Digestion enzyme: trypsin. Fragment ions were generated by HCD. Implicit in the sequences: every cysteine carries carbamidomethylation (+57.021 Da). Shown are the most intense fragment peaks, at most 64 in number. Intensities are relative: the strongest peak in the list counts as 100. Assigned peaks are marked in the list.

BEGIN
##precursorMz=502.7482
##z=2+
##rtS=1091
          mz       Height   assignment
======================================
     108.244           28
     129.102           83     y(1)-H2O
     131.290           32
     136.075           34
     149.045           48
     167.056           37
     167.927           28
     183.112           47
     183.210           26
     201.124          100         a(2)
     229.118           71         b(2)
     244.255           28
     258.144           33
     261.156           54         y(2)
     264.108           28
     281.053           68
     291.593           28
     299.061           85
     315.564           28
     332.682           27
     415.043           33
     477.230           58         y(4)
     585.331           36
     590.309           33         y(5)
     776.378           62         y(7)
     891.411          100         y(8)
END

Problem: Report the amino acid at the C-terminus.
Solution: The residue is lysine (K).

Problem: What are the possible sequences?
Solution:
1. IDADISENK - 99%